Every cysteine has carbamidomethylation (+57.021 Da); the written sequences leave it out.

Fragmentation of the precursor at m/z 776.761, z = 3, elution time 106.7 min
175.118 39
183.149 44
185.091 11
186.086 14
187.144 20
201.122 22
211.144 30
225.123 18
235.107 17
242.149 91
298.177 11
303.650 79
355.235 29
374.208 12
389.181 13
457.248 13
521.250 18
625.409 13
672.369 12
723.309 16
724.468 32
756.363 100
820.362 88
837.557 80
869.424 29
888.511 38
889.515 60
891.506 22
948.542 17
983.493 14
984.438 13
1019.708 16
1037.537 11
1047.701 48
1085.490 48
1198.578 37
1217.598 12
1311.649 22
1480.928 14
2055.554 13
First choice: IRELLVLPIYANLPSDM(+15.99)QAR (confidence 90%)
Modified residues: oxidation on M17
Calculated mass: 2327.2671 Da
Intensity explained: 40%
Bonds covered: 9 of 19
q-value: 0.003
Order not fixed by the main ion series: I1-L5, P8-I9, Y10-L13, S15-D16, Q18-A19
Ions assigned: 175.12 (y1) | 374.21 (y3) | 521.25 (y4) | 723.31 (y6) | 820.36 (y7) | 625.41 (b5) | 724.47 (b6) | 837.56 (b7) | 1047.70 (b9) | 756.36 (y7-CH4SO) | 983.49 (y9-CH4SO) | 1217.60 (y11-CH4SO) | 298.18 (LPS internal) | 672.37 (PIYANL internal)
Looks chimeric with: LQIITDFDMTLSR (2+, m/z 776.90): 242.15 (b2) | 355.24 (b3) | 869.42 (y7) | 1085.49 (y9) | 1198.58 (y10)

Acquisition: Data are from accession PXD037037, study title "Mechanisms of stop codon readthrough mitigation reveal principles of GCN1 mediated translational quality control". Species listed for the study: Caenorhabditis elegans and Homo sapiens. Digestion of the proteins employed trypsin. Fragmentation: HCD; instrument: Q Exactive HF.